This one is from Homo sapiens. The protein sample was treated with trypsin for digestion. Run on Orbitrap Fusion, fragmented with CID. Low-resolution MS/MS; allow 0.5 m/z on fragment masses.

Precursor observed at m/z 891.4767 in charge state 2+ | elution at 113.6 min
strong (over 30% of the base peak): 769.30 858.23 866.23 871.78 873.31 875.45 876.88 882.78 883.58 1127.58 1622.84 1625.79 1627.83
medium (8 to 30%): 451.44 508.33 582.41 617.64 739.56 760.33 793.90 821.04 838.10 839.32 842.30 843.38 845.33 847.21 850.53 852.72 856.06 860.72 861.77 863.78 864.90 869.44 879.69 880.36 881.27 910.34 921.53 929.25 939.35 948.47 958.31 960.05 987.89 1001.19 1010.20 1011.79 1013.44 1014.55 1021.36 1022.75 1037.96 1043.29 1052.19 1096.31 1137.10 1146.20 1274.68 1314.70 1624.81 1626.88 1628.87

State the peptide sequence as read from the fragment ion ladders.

From precursor m/z 891.4767 and charge 2+, the neutral mass comes to 1780.939 Da.

The y ions, taken from the C-terminus, build up from water plus a proton (19.018):
y1 451.44: +432.42 = K(+304.21)
y2 508.33: +56.89 = G
y4 769.30: +260.97 = possibly C(+57.02) + T, or F + N, or M(+15.99) + N (order not shown)
y6 939.35: +170.05 = possibly A + V, or G + L/I (order not shown)
y? 1314.70: +375.35 = residues left unassigned
Intact peptide (MH+) less the final y ion: 467.25 = Y with the terminal +304.21

b series, read from the N-terminus, starting from a proton (1.007):
b2 582.41: +581.40 = possibly N + Y, after taking off the terminal +304.21 (order not shown)
b? 1013.44: +431.03 = residues left unassigned
b? 1127.58: +114.14 = N
b? 1274.68: +147.10 = F
How far from the last b ion to MH+ minus water? 489.26 = possibly G + K(+304.21) (order not shown)

From b 582.41, y 1314.70 and the neutral mass: 114.16 = N
From b 582.41, y 939.35 and the neutral mass: 261.19 = possibly C(+57.02) + T, or F + N, or M(+15.99) + N (order not shown)

From these steps alone: (+304.21)-YN[gap 261.19][gap 170.05]NFGK(+304.21).

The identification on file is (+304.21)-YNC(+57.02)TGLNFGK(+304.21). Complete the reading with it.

Gap 261.19 -> C(+57.02)T (261.078)
Gap 170.05 -> GL (170.106)
The peptide's calculated mass is 1780.943 Da.

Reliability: 99%
Assignments: 882.78 (p-H2O²⁺); 769.30 (y4); 1127.58 (b7); 939.35 (y6); 1314.70 (y9); 1274.68 (b8); 451.44 (y1); 1013.44 (b6); 582.41 (b2); 508.33 (y2)